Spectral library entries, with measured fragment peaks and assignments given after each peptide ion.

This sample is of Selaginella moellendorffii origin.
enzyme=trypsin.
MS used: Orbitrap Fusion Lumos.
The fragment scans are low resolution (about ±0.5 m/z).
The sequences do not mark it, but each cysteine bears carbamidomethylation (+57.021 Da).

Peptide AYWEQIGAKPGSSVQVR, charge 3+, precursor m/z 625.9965
415.4 / 17 <y8^2+>
479.6 / 14 <y9^2+>
500.9 / 7
515.2 / 14 <y10^2+ or b9-18^2+>
524.5 / 11 <b9^2+>
532.6 / 18
535.2 / 25
539.9 / 12
543.5 / 47 <y11^2+>
545.4 / 11
548.5 / 34 <y15^3+>
562.4 / 7
565.5 / 7
587.7 / 11
594.7 / 11
595.8 / 22
598.5 / 11
600.2 / 100 <y12^2+>
601.4 / 14
606.4 / 9
607.3 / 9
608.4 / 24
609.4 / 20
610.6 / 9
614.0 / 30
614.9 / 20
617.1 / 90
617.9 / 34
664.3 / 20
665.2 / 8
668.1 / 9
685.2 / 7
719.5 / 20
727.0 / 7
728.7 / 11 <y14^2+ or b14-18^2+>
729.5 / 11
733.2 / 30
733.9 / 7
745.3 / 7
748.2 / 8
752.8 / 9
754.9 / 14
760.6 / 8
790.4 / 8
791.6 / 9
793.7 / 9
794.8 / 14
802.2 / 8 <b15^2+>
813.6 / 7
821.9 / 47 <y15^2+>
822.8 / 17
824.2 / 8
829.0 / 16
829.8 / 10
848.4 / 8 <b7>
856.7 / 9
919.7 / 8
921.0 / 7
930.6 / 10
948.5 / 8
1007.7 / 10
1008.7 / 11
1047.8 / 10
1114.8 / 8
Probability: 0.99

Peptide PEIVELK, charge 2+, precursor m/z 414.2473
199.3 / 3 <a2>
227.1 / 9 <b2>
233.2 / 17
242.2 / 4 <y2-18>
260.2 / 25 <y2>
261.2 / 21
269.4 / 4
300.5 / 7
321.3 / 5
337.8 / 4
340.3 / 5 <b3>
342.2 / 3
360.0 / 3
371.3 / 3 <y3-18>
378.9 / 3
384.9 / 11
389.2 / 4 <y3>
390.2 / 9
393.5 / 4
395.3 / 4
396.4 / 10
397.2 / 8
399.3 / 9
400.3 / 5
401.0 / 4
402.2 / 6
404.4 / 5
405.2 / 42 <prec-18^2+>
405.9 / 38
407.7 / 16
408.5 / 12
425.4 / 4
429.3 / 5
439.3 / 16 <b4>
448.1 / 29
485.7 / 13
487.3 / 4
488.4 / 8 <y4>
489.5 / 3 <y4 isotope>
509.8 / 4
513.8 / 7
533.3 / 3
540.5 / 5
542.2 / 35
543.1 / 36
544.2 / 4
548.2 / 4
550.4 / 5 <b5-18>
551.4 / 4
568.4 / 100 <b5>
569.5 / 12 <b5 isotope>
571.3 / 4
577.6 / 4
587.5 / 4
601.5 / 34 <y5>
602.5 / 13 <y5 isotope>
614.5 / 7
644.5 / 4
645.5 / 3
681.6 / 4
682.6 / 5
715.5 / 13
730.6 / 10 <y6>
731.6 / 7
Probability: 0.99

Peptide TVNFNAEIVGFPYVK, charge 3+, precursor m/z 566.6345
201.2 / 4 <b2>
315.3 / 3 <b3>
325.1 / 5
388.8 / 4 <b7^2+>
405.5 / 17 <y7^2+>
444.2 / 4
445.4 / 20 <b8^2+ or b4-17>
462.1 / 9 <y8^2+>
480.1 / 3
481.2 / 4
486.2 / 7
495.0 / 61 <b9^2+>
495.9 / 3
497.4 / 3
502.4 / 3
506.4 / 10 <y4>
507.4 / 3 <y4 isotope>
512.5 / 3
514.6 / 5
517.1 / 3
523.3 / 21 <b10^2+>
523.9 / 11
528.5 / 4
545.4 / 3
548.5 / 11 <a5>
549.4 / 10
550.5 / 6
551.3 / 4
552.0 / 3
553.0 / 4
556.2 / 3
557.6 / 42
558.5 / 10
597.0 / 5 <b11^2+>
653.5 / 23 <y5>
654.5 / 11 <y5 isotope>
710.6 / 100 <y6>
711.6 / 28 <y6 isotope>
712.6 / 5
727.1 / 3 <b13^2+>
749.6 / 20 <y13^2+>
750.6 / 4
758.6 / 3
759.6 / 3
776.6 / 38 <b14^2+ or b7>
777.6 / 10
788.6 / 4
803.5 / 6
804.7 / 3
807.7 / 9
808.7 / 9
809.7 / 26 <y7>
810.7 / 7 <y7 isotope>
815.7 / 3
816.8 / 6
817.7 / 4
871.7 / 8
872.5 / 8
873.7 / 3
889.6 / 42 <b8>
890.6 / 20 <b8 isotope>
891.6 / 5
922.7 / 4 <y8>
957.7 / 4
Probability: 0.99